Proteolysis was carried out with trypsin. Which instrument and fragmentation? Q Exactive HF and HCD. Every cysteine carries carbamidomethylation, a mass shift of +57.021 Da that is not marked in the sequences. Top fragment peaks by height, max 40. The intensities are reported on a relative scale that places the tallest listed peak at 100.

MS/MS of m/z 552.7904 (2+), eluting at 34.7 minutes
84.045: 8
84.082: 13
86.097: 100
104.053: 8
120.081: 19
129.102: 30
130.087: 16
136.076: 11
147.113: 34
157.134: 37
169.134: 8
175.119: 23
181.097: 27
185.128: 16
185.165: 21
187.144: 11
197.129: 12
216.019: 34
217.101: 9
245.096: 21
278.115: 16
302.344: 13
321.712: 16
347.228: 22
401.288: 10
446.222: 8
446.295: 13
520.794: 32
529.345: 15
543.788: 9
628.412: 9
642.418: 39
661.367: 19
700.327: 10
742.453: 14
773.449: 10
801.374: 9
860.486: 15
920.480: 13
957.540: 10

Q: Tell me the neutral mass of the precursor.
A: The calculation (m/z − 1.00728) × 2 returns 1103.566 Da.

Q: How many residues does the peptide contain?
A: Length: 10 residues.

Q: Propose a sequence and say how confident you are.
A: M[Oxidation]PSMPVVSLK
Confidence in the match: high, 90%

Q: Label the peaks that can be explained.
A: 84.082 (immonium K-NH3), 86.097 (immonium L/I), 104.053 (immonium M), 129.102 (y1-H2O+), 130.087 (y1-NH3+), 147.113 (y1+), 169.134 (int(PV-CO)), 181.097 (b2-CH4SO+), 197.129 (int(PV)), 217.101 (a2+), 245.096 (b2+), 321.712 (y6++), 347.228 (y3+), 446.295 (y4+), 520.794 (precursor-CH4SO++), 543.788 (precursor-H2O++), 642.418 (y6+), 773.449 (y7+), 860.486 (y8+), 957.540 (y9+)

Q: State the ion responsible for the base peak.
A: m/z 86.097 represents immonium L/I, namely the immonium ion of leucine or isoleucine.

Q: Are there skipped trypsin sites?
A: Zero.

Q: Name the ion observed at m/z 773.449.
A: At m/z 773.449: y7+, corresponding to the last 7 residues (MPVVSLK), charge 1+.